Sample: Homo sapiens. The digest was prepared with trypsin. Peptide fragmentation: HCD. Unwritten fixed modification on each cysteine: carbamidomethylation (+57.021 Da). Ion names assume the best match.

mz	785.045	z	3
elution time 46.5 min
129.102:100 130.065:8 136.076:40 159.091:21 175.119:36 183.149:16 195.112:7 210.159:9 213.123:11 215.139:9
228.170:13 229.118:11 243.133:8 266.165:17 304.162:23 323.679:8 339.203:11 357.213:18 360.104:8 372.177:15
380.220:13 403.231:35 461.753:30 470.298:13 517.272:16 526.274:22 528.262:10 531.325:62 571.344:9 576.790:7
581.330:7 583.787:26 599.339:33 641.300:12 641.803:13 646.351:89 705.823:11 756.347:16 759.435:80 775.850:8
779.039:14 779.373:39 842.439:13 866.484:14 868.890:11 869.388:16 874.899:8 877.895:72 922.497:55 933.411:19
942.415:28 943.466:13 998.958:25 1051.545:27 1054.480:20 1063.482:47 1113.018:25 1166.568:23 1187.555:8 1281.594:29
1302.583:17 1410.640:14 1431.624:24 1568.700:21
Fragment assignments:
y1	175.119
y2	304.162
y3	403.231
y4	531.325
y4^2+	266.165
y5	646.351
y5^2+	323.679
y6	759.435
y6^2+	380.220
y7	922.497
y7^2+	461.753
y8	1051.545
y8^2+	526.274
y9	1166.568
y9^2+	583.787
y10	1281.594
y10^2+	641.300
y11	1410.640
y11^2+	705.823
y12^2+	756.347
y13	1568.700
y14^2+	877.895
y15^2+	942.415
y16^2+	998.958
y17^2+	1063.482
y18^2+	1113.018
b2	228.170
b3	357.213
b4	470.298
b5	599.339
b7	842.439
b10	1187.555
b11	1302.583
b12	1431.624
y8-18^2+	517.272
y13-18^2+	775.850
y14-18^2+	868.890
y14-17^2+	869.388
y15-18^2+	933.411
y17-18^2+	1054.480
b2-18	210.159
b3-18	339.203
b5-18	581.330
a5	571.344
parent-18^3+	779.039
parent-17^3+	779.373
int. EL-28	215.139
int. VE	229.118
int. EL	243.133
int. EDD	360.104
int. ELE	372.177
immonium Y	136.076
immonium W	159.091
y10^2+ 13C	641.803
Assignment: KVELEWGTEDDEYLDKVER [almost certain, 99%]
Modified residues: none; Elemental formula: C103H157N25O38; Stretches of unproven order: none